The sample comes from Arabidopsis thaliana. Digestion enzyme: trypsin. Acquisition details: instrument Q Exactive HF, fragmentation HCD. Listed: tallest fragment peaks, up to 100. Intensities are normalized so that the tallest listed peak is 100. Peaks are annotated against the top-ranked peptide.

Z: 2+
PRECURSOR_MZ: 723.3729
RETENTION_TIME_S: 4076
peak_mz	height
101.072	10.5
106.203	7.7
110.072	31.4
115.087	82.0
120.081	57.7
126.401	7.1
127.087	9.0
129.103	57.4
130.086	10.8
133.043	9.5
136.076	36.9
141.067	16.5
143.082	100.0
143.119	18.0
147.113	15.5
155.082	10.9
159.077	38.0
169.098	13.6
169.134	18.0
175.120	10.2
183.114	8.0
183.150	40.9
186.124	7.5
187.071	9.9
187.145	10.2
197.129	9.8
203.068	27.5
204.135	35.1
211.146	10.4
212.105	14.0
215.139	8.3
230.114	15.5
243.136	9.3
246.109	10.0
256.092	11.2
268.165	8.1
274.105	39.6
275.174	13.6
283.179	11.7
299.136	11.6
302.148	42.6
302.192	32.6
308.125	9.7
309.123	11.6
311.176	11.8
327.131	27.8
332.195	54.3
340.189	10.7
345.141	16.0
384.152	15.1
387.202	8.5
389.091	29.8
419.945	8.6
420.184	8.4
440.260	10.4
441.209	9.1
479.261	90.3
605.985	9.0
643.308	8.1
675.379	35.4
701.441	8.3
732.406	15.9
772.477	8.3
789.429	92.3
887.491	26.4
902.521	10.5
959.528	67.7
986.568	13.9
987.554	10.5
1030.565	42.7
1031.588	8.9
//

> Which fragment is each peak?
115.087: a1+ | 120.081: F immonium | 127.087: int GP-CO | 129.103: y1-H2O+ | 130.086: y1-NH3+ | 143.082: b1+ | 147.113: y1+ | 155.082: int GP | 159.077: int DA-CO | 169.134: int PV-CO | 186.124: y2-H2O+ | 187.071: int DA | 197.129: int PV | 203.068: int SD | 204.135: y2+ | 212.105: b2-H2O+ | 230.114: b2+ | 256.092: int SDA-H2O | 274.105: int SDA | 275.174: y3+ | 327.131: b3-H2O+ | 332.195: y4+ | 345.141: b3+ | 479.261: y5+ | 675.379: y7+ | 732.406: y8+ | 789.429: y9+ | 902.521: y10+ | 959.528: y11+ | 1030.565: y12+

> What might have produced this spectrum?
#1 [Carbamyl]-VSDAAGLGGPVFGAGK (0.85)
#2 anything else (0.15)

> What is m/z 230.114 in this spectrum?
Assignment for m/z 230.114: b2+, i.e. the first 2 residues (VS), charge 1+.

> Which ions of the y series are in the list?
y1, y2, y3, y4, y5, y7, y8, y9, y10, y11 and y12.

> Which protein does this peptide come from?
(thale cress) hypothetical protein (At2g21820, A0A654EUY9), residues 50 to 65; it is shared, with other genes numbering 1.

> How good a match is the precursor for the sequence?
The error is +0.1 ppm, given a calculated m/z of 723.3728.